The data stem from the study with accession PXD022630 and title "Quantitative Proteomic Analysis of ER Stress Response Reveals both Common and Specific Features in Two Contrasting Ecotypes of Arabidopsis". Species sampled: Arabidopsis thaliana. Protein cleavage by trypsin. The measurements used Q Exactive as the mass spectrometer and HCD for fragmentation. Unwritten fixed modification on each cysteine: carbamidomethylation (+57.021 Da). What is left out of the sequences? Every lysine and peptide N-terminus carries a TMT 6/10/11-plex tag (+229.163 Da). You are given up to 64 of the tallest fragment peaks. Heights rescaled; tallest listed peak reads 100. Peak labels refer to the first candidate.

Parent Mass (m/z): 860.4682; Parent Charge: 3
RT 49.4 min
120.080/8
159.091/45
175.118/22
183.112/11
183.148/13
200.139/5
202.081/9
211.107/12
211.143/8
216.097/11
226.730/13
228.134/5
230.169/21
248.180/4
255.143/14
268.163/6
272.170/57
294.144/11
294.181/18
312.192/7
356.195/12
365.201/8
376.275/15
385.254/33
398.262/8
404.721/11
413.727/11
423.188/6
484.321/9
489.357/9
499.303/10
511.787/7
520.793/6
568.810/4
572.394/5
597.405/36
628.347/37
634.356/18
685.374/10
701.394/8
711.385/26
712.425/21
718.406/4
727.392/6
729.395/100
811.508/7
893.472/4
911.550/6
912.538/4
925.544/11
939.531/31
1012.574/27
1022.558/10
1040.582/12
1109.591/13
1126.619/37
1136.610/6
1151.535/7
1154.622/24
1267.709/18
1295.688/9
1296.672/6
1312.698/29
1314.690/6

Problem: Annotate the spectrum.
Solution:
175.118  y1+ +R
272.170  y2+ +P
385.254  y3+ +I
484.321  y4+ +V
597.405  y5+ +L
712.425  y6+ +D
811.508  y7+ +V
925.544  y8+ +N
1012.574  y9+ +S
1126.619  y10+ +N
1312.698  y11+ +W
398.262  b2+ +PA
499.303  b3+ +T
628.347  b4+ +E
729.395  b5+ +T
939.531  b7+ +PI
1040.582  b8+ +T
1154.622  b9+ +N
1267.709  b10+ +L
255.143  y2-NH3+
1109.591  y10-NH3+
711.385  b5-H2O+
1022.558  b8-H2O+
1136.610  b9-H2O+
701.394  a5+
183.148  internal-PI-CO
200.139  internal-NL-CO
202.081  internal-NS
211.143  internal-PI
216.097  internal-TN
228.134  internal-NL
294.181  internal-TPI-H2O
312.192  internal-TPI
159.091  imm W
230.169  cleaved tag

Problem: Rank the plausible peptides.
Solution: PATETPITNLWNSNVDLVIPR - near certain, 99%